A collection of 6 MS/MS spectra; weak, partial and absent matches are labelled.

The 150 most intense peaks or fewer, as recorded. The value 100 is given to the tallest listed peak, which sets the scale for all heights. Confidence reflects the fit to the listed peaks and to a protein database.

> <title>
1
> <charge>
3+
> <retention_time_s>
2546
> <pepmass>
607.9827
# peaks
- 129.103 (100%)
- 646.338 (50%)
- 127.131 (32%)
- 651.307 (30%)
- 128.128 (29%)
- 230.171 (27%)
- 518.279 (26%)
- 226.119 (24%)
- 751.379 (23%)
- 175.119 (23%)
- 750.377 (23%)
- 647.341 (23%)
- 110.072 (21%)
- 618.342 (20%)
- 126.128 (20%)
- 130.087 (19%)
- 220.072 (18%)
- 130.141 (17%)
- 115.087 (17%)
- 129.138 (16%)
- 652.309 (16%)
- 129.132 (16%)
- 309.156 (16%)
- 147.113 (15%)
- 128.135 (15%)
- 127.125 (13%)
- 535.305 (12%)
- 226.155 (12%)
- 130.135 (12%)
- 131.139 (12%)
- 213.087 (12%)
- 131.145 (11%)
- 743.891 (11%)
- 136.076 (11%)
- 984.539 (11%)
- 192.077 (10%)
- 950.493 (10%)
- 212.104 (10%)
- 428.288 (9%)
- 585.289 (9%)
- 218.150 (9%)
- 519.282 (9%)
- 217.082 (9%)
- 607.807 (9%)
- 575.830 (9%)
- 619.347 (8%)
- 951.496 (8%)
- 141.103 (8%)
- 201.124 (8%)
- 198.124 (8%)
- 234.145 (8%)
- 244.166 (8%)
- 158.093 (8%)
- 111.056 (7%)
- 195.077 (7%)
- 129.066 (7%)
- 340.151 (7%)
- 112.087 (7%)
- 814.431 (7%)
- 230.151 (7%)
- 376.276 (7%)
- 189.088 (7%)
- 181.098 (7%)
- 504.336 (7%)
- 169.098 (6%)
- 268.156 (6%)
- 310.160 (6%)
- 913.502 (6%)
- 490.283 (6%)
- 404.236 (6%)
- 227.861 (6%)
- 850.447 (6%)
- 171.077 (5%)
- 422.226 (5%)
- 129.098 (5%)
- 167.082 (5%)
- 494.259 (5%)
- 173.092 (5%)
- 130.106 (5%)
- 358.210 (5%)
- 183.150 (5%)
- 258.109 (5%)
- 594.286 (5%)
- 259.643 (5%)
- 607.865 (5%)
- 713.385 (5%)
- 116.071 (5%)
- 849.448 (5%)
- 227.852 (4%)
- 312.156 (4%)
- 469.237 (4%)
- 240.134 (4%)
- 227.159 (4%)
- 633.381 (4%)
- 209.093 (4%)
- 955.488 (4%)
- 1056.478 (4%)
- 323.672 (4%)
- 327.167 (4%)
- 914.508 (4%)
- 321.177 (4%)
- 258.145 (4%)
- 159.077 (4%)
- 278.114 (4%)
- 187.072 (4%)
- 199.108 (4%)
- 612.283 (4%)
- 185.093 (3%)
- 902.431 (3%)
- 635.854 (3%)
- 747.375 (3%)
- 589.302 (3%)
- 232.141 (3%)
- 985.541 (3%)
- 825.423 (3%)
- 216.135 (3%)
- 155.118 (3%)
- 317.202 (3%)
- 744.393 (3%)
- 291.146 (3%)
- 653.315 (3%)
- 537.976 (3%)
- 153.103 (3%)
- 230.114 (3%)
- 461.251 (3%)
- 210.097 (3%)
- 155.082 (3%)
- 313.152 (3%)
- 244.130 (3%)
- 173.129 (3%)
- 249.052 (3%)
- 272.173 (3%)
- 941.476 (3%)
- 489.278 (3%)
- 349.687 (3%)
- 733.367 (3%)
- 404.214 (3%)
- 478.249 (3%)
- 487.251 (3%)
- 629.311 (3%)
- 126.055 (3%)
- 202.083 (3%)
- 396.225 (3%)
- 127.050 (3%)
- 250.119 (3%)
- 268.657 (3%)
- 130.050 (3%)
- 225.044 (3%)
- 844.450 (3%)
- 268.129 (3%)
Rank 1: [+229.1629]-SSNQPQTVVGSSSTGR via the M+1 peak (confident, 99%)
Formula: C70[13C]4H126N23[15N]O29
Marked peaks: 112.09 immonium R-17; 126.13 reporter; 127.13 reporter; 127.13 reporter; 128.13 reporter; 128.14 reporter; 129.13 reporter; 129.14 reporter; 130.14 reporter; 130.14 reporter; 131.14 reporter; 131.15 reporter; 158.09 y1-17; 175.12 y1; 226.12 int VGS-18; 230.17 whole tag; 232.14 y2; 244.13 int VGS; 309.16 int PQT-18; 310.16 int PQT-18 iso1; 317.20 b1; 327.17 int PQT; 404.24 b2; 490.28 a3; 518.28 b3; 519.28 b3 iso1; 594.29 y6; 618.34 a4; 619.35 a4 iso1; 629.31 b4-17; 646.34 b4; 647.34 b4 iso1; 651.31 y7; 652.31 y7 iso1; 653.32 y7 iso2; 750.38 y8; 751.38 y8 iso1; 849.45 y9; 850.45 y9 iso1; 950.49 y10; 951.50 y10 iso1

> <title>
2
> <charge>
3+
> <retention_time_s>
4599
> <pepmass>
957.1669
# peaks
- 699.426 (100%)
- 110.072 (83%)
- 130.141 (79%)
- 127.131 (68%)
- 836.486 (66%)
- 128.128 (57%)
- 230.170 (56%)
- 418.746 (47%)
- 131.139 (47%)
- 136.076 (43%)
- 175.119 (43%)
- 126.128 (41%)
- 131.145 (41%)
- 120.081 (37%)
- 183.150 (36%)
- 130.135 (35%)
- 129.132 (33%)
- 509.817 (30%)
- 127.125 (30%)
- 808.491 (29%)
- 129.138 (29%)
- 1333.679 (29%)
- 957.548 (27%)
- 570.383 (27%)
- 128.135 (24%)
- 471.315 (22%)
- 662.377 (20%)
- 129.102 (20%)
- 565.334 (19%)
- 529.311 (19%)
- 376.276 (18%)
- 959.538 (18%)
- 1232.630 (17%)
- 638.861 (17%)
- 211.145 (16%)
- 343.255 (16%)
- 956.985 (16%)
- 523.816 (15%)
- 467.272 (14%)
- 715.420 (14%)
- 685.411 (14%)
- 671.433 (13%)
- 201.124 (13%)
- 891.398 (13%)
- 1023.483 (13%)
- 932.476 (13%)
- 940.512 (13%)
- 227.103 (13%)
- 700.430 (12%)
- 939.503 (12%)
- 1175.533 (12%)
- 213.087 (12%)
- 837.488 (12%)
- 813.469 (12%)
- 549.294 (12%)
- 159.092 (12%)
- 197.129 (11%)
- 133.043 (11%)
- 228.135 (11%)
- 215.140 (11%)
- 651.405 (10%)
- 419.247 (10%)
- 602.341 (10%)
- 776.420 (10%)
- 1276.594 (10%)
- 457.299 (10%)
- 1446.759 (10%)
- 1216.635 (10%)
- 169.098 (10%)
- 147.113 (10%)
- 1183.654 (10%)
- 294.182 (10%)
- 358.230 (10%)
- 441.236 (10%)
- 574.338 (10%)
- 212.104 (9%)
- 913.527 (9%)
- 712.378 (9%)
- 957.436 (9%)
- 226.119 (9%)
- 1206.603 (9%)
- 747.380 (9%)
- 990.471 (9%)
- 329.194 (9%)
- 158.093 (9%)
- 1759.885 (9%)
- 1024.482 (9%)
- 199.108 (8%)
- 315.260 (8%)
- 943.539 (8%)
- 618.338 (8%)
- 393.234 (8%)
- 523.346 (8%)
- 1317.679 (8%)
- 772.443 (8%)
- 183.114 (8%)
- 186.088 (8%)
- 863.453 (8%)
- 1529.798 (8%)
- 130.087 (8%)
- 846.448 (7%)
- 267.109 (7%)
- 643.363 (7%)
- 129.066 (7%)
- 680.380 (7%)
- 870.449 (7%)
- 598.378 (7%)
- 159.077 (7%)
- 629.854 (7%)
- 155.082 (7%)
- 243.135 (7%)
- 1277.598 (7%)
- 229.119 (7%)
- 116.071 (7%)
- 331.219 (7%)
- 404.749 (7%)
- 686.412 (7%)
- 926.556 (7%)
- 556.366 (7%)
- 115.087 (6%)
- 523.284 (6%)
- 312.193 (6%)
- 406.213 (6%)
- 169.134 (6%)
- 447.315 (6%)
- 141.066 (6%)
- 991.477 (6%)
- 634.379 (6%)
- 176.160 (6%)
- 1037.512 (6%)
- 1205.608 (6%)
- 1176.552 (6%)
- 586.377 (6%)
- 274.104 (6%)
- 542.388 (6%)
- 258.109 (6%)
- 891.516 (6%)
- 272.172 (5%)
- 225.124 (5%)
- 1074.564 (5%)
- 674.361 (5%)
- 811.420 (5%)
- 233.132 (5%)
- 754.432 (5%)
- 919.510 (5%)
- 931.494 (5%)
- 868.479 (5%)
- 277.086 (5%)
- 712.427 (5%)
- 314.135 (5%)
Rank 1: [+229.1629]-LQVEHPITEM[+15.9949]ITGTDLVEW[+15.9949]QIR (leaning, 70%)
Marked peaks: 110.07 immonium H; 126.13 reporter; 127.13 reporter; 127.13 reporter; 128.13 reporter; 128.14 reporter; 129.13 reporter; 129.14 reporter; 130.14 reporter; 130.14 reporter; 131.14 reporter; 131.15 reporter; 141.07 int TG-18; 158.09 y1-17; 159.08 int TG; 159.09 immonium W; 175.12 y1; 183.15 int PI-28; 197.13 int IT-18; 201.12 int VE-28; 211.15 int PI; 215.14 int IT; 228.14 int QV; 229.12 int VE; 230.17 whole tag; 267.11 int EH; 274.10 int GTD; 277.09 int EM[+15.9949]; 294.18 int PIT-18; 312.19 int PIT; 315.26 a1; 343.26 b1; 418.75 b5(2+); 419.25 b5(2+) iso1; 441.24 int PITE; 467.27 b6(2+); 471.32 b2; 523.82 b7(2+); 542.39 a3; 565.33 b8-18(2+); 570.38 b3; 574.34 b8(2+); 618.34 y4; 629.85 b9-18(2+); 638.86 b9(2+); 671.43 a4; 699.43 b4; 700.43 b4 iso1; 712.38 b10(2+); 747.38 y5; 808.49 a5; 836.49 b5; 837.49 b5 iso1; 846.45 y6; 959.54 y7; 1074.56 y8; 1232.63 y10; 1333.68 y11; 1446.76 y12; 1529.80 y13-64; 1759.89 y15-64

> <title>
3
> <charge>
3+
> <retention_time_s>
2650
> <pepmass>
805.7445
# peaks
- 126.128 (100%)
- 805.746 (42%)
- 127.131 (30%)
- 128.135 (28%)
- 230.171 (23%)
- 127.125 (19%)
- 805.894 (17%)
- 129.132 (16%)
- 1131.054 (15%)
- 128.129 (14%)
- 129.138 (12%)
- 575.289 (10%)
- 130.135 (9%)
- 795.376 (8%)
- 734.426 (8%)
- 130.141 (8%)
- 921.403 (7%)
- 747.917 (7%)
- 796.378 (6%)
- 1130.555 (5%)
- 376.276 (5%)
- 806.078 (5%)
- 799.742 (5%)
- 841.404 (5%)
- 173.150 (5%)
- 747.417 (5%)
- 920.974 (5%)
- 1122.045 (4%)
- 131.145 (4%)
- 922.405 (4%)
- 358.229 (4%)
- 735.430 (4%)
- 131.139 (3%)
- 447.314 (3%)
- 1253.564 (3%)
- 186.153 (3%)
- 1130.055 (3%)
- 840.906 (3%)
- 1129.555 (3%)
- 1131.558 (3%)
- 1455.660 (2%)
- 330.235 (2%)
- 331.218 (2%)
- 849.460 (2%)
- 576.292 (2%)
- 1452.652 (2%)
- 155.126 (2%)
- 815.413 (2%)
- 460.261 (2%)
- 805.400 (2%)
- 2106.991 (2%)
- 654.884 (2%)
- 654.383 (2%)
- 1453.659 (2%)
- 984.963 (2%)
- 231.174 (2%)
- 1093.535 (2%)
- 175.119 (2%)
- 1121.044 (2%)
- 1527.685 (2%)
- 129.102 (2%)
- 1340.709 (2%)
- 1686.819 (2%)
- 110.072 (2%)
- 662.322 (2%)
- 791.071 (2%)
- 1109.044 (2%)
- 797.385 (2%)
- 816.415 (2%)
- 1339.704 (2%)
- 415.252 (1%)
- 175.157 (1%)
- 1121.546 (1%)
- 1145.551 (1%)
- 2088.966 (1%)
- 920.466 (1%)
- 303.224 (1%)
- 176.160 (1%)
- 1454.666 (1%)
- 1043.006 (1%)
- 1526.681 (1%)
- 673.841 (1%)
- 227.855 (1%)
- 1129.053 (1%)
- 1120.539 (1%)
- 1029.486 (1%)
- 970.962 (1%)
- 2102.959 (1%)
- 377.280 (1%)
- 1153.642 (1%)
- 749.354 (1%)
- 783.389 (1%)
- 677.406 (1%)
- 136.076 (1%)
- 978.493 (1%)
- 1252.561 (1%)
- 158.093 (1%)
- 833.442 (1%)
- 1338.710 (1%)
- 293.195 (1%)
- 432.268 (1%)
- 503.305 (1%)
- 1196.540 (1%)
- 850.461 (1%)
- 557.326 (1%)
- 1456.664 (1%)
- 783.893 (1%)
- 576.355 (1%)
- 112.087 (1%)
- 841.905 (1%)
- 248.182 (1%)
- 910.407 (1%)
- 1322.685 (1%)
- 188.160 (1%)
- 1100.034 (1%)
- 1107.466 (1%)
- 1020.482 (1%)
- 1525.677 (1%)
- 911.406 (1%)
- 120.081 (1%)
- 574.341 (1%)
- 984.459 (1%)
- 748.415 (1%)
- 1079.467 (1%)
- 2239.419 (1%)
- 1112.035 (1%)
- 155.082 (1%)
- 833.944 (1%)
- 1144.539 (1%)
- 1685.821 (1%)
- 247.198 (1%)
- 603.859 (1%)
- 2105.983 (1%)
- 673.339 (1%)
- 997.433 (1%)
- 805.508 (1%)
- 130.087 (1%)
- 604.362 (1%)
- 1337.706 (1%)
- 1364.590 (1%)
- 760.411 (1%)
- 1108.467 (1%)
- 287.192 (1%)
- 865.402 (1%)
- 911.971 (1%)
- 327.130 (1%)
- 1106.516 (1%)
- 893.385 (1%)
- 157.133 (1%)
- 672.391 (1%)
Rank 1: [+229.1629]-TEDSSGDGETK[+229.1629]DGTEAK[+229.1629] via the M+1 peak (confident, 99%)
Formula: C90[13C]12H167N22[15N]3O41
Marked peaks: 126.13 reporter; 127.13 reporter; 127.13 reporter; 128.13 reporter; 128.14 reporter; 129.13 reporter; 129.14 reporter; 130.14 reporter; 130.14 reporter; 131.14 reporter; 131.15 reporter; 230.17 whole tag; 231.17 whole tag iso1; 303.22 a1; 331.22 b1; 376.28 y1; 377.28 y1 iso1; 432.27 a2; 447.31 y2; 460.26 b2; 574.34 int TK[+229.1629]D; 575.29 b3; 576.29 b3 iso1; 576.36 y3; 603.86 y7(2+); 604.36 y7(2+) iso1; 654.38 y8(2+); 654.88 y8(2+) iso1; 662.32 b4; 677.41 y4; 734.43 y5; 735.43 y5 iso1; 747.42 y10(2+); 747.92 y10(2+) iso1; 748.42 y10(2+) iso2; 749.35 b5; 783.39 b11(2+); 783.89 b11(2+) iso1; 799.74 precursor-17(3+); 833.44 y12(2+); 833.94 y12(2+) iso1; 840.91 b12(2+); 841.40 b12(2+) iso1; 841.91 b12(2+) iso2; 849.46 y6; 850.46 y6 iso1; 920.47 y14(2+); 920.97 y14(2+) iso1; 921.40 b7; 922.41 b7 iso1; 984.46 b15(2+); 984.96 b15(2+) iso1; 1079.47 a9; 1107.47 b9; 1108.47 b9 iso1

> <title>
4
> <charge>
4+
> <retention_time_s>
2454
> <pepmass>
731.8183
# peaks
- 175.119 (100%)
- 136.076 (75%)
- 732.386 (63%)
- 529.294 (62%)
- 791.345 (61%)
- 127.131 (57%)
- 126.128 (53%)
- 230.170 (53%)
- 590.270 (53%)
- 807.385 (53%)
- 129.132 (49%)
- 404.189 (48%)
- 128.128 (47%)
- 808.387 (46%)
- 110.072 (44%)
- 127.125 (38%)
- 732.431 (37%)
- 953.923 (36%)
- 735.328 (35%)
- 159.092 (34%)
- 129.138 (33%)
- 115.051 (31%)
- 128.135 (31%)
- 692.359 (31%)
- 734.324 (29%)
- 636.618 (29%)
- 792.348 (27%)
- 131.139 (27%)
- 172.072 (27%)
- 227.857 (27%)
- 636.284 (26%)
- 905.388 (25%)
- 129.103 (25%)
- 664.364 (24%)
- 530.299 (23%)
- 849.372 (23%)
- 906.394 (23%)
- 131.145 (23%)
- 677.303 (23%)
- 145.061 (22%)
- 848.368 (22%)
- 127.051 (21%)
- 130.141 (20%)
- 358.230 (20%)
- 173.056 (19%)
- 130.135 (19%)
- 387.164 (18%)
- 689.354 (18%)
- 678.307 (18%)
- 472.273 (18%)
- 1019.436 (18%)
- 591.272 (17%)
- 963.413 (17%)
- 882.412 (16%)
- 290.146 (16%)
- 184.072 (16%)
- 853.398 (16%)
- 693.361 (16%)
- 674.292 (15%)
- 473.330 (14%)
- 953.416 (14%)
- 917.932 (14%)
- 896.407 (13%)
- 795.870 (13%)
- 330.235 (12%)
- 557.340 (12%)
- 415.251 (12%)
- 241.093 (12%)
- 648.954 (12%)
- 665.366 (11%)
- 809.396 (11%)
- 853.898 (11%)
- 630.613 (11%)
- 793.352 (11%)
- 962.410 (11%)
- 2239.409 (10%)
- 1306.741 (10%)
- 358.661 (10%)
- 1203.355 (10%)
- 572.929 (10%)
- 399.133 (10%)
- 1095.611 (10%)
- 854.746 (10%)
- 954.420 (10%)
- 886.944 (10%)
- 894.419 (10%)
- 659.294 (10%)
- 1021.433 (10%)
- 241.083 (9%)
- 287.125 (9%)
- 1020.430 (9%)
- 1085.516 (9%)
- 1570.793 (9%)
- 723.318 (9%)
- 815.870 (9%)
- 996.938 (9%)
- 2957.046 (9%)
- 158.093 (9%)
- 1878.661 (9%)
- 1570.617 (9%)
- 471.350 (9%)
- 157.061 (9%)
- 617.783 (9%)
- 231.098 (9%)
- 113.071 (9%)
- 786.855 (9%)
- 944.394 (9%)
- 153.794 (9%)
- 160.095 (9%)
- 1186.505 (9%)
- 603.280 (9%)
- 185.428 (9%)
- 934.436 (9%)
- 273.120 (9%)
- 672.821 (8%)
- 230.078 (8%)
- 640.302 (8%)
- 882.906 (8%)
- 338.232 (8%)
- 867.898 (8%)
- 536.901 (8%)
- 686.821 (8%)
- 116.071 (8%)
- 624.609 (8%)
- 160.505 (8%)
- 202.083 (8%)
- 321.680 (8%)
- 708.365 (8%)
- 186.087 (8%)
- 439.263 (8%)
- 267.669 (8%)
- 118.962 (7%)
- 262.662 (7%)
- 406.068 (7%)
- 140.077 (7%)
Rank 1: [+229.1629]-QGGGYDSGSGHR[+0.9840]GSGGSGNGGGGGGSWNDR (tentative, 55%); or [+229.1629]-QGGGYDSGSGHRGSGGSGN[+0.9840]GGGGGGSWNDR (doubtful, 25%)
Marked peaks under the best match: 110.07 immonium H; 115.05 int GG; 126.13 reporter; 127.05 int SG-18; 127.13 reporter; 127.13 reporter; 128.13 reporter; 128.14 reporter; 129.13 reporter; 129.14 reporter; 130.14 reporter; 130.14 reporter; 131.14 reporter; 131.15 reporter; 136.08 immonium Y; 145.06 int SG; 158.09 y1-17; 159.09 immonium W; 160.10 immonium W iso1; 172.07 int GN; 175.12 y1; 184.07 int GSG-18; 202.08 int GSG; 230.08 int ND; 230.17 whole tag; 273.12 y2-17; 287.13 y4-17(2+); 290.15 y2; 330.24 a1; 358.23 b1; 358.66 y6-18(2+); 387.16 y3-17; 404.19 y3; 415.25 b2; 472.27 b3; 529.29 b4; 530.30 b4 iso1; 590.27 y4; 591.27 y4 iso1; 659.29 y5-18; 664.36 a5; 665.37 a5 iso1; 677.30 y5; 678.31 y5 iso1; 692.36 b5; 693.36 b5 iso1; 734.32 y6; 786.86 b15-18(2+); 791.35 y7; 792.35 y7 iso1; 793.35 y7 iso2; 807.39 b6; 808.39 b6 iso1; 809.40 b6 iso2; 848.37 y8; 849.37 y8 iso1; 894.42 b7; 905.39 y9; 906.39 y9 iso1; 944.39 y10-18; 953.42 b19(2+); 962.41 y10; 1019.44 y11; 1020.43 y11 iso1; 1021.43 y11 iso2

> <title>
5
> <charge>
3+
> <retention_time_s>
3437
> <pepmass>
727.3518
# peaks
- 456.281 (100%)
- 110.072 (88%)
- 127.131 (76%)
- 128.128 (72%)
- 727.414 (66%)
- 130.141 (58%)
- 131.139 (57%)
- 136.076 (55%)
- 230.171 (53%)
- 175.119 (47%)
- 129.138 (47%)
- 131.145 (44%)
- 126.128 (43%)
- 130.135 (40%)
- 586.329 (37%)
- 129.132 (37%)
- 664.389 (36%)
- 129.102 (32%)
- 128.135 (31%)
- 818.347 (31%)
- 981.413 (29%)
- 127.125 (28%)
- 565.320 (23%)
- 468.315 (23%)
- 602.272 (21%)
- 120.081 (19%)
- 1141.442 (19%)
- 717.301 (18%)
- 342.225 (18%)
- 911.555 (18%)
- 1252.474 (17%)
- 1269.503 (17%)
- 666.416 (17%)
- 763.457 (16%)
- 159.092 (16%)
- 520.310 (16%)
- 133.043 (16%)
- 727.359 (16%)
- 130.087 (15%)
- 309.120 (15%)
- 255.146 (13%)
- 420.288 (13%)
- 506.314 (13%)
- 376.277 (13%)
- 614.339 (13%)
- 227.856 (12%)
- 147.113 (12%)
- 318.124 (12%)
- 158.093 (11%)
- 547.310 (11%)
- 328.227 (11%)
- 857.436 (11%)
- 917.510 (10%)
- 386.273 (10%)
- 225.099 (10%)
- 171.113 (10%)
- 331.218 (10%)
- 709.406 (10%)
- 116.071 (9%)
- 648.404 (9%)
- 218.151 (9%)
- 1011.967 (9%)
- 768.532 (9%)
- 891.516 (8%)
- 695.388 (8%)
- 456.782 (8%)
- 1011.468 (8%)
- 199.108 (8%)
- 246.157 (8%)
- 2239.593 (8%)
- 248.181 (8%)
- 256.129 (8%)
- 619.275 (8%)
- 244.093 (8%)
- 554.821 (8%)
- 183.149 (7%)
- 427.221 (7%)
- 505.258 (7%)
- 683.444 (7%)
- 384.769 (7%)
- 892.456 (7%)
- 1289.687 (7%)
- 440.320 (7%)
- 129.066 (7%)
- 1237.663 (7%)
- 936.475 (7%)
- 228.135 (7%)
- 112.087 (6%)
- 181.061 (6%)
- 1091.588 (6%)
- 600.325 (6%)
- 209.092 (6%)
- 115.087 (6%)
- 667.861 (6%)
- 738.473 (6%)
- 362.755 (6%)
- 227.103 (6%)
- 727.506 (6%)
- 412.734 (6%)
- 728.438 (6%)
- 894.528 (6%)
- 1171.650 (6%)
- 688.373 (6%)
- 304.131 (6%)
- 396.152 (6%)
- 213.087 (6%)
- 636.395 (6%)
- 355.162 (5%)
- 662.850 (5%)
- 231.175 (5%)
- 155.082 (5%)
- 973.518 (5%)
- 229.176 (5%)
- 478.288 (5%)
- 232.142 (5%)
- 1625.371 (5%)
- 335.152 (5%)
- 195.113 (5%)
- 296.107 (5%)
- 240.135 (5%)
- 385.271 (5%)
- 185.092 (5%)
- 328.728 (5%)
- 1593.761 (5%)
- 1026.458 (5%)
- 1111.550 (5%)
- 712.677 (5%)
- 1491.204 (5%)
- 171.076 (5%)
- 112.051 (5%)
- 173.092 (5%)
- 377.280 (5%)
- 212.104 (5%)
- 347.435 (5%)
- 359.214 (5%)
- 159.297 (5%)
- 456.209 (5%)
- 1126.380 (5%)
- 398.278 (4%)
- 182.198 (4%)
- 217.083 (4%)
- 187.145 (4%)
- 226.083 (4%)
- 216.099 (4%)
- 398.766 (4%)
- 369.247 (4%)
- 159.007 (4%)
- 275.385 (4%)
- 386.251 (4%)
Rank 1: [+229.1629]-RVPTIDQC[+57.0215]YTDD[-18.0106]AVC[+57.0215]R (fairly confident, 85%)
Formula: C88[13C]4H147N26[15N]O30S2; Precursor mass error: -0.8 ppm
Marked peaks: 112.09 immonium R-17; 126.13 reporter; 127.13 reporter; 127.13 reporter; 128.13 reporter; 128.14 reporter; 129.13 reporter; 129.14 reporter; 130.14 reporter; 130.14 reporter; 131.14 reporter; 131.15 reporter; 133.04 immonium C(cam); 136.08 immonium Y; 158.09 y1-17; 175.12 y1; 230.17 whole tag; 231.18 whole tag iso1; 318.12 y2-17; 335.15 y2; 342.23 b4(2+); 386.27 b1; 398.77 b5(2+); 427.22 int PTID; 456.28 b6(2+); 456.78 b6(2+) iso1; 468.32 b2-17; 505.26 y4; 520.31 b7(2+); 600.33 b8(2+); 602.27 y5; 666.42 b4-17; 683.44 b4; 717.30 y6; 727.36 precursor(3+); 818.35 y7; 894.53 b6-17; 911.56 b6; 981.41 y8; 1141.44 y9; 1252.47 y10-17; 1269.50 y10

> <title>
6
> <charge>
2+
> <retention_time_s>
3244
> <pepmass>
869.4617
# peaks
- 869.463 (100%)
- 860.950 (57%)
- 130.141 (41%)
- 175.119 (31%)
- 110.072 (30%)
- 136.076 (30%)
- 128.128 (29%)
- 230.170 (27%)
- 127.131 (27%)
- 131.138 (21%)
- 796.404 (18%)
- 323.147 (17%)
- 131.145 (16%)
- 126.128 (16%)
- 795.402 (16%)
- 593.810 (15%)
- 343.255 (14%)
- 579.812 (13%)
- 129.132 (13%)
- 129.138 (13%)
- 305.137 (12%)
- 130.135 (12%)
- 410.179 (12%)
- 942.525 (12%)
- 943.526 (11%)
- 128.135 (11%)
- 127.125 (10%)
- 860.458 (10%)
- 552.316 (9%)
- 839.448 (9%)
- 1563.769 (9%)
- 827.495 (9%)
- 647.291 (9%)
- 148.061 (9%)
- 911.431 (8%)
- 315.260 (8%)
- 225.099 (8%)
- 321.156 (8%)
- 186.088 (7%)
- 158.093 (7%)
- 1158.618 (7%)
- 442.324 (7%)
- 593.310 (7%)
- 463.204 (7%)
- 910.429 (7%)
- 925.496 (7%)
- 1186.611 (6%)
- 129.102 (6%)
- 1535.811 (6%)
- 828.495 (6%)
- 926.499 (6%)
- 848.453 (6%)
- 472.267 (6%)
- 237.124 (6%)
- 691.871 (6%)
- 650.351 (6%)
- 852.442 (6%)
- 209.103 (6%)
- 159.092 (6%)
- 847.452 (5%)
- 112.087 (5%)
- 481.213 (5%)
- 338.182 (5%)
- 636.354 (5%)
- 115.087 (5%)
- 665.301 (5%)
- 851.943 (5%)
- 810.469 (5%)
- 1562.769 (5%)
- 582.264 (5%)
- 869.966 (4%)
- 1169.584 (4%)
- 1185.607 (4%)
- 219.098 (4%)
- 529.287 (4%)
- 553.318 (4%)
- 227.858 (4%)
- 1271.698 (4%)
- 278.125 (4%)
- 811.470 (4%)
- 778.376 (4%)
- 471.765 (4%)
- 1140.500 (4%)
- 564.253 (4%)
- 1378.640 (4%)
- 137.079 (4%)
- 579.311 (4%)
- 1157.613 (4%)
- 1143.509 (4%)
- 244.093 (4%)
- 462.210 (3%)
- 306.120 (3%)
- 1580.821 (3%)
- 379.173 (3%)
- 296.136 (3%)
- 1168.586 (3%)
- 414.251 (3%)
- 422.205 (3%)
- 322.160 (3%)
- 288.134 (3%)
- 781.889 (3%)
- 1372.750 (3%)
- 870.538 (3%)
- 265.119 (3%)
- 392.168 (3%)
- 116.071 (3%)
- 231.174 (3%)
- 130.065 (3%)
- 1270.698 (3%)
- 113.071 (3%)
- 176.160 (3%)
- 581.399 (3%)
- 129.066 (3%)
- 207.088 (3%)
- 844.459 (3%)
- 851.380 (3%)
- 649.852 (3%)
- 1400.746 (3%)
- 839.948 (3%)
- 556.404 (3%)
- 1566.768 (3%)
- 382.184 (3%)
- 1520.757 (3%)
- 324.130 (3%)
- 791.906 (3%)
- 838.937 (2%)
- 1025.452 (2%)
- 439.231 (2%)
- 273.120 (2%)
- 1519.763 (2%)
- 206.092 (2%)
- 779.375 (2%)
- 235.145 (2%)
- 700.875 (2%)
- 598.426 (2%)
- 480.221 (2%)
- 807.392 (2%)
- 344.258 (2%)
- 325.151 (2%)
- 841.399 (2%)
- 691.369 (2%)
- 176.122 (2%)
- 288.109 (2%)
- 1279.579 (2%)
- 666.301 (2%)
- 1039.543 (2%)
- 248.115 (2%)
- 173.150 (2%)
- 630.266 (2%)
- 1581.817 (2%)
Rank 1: [+229.1629]-IVRNDDNELTYR via the M+1 peak (confident, 99%)
Formula: C71[13C]4H122N21[15N]O25
Marked peaks: 112.09 immonium R-17; 126.13 reporter; 127.13 reporter; 127.13 reporter; 128.13 reporter; 128.14 reporter; 129.13 reporter; 129.14 reporter; 130.14 reporter; 130.14 reporter; 131.14 reporter; 131.15 reporter; 136.08 immonium Y; 137.08 immonium Y iso1; 158.09 y1-17; 175.12 y1; 176.12 y1 iso1; 230.17 whole tag; 231.17 whole tag iso1; 315.26 a1; 321.16 y2-17; 322.16 y2-17 iso1; 338.18 y2; 343.26 b1; 344.26 b1 iso1; 422.21 y3-17; 439.23 y3; 442.32 b2; 471.77 b6(2+); 472.27 b6(2+) iso1; 552.32 y4; 553.32 y4 iso1; 581.40 b3-17; 593.31 b8(2+); 593.81 b8(2+) iso1; 598.43 b3; 649.85 b9(2+); 650.35 b9(2+) iso1; 691.37 b10-18(2+); 691.87 b10-18(2+) iso1; 778.38 y6-17; 779.38 y6-17 iso1; 795.40 y6; 796.40 y6 iso1; 810.47 b5-17; 811.47 b5-17 iso1; 827.50 b5; 828.50 b5 iso1; 910.43 y7; 911.43 y7 iso1; 925.50 b6-17; 926.50 b6-17 iso1; 942.53 b6; 943.53 b6 iso1; 1025.45 y8; 1039.54 b7-17; 1157.61 a8; 1158.62 a8 iso1; 1168.59 b8-17; 1169.58 b8-17 iso1; 1185.61 b8; 1186.61 b8 iso1

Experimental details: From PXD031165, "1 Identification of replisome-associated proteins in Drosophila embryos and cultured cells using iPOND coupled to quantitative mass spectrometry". The material is from Drosophila melanogaster. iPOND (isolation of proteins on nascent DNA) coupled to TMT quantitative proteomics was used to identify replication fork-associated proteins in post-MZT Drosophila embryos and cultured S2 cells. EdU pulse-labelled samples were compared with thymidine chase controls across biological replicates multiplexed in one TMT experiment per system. Recorded for this sample: extract: iPOND streptavidin pull-down of EdU-labelled nascent chromatin; multiplexed conditions: EdU pulse and thymidine chase replicates. The proteins underwent trypsin digestion. Frag. method: HCD.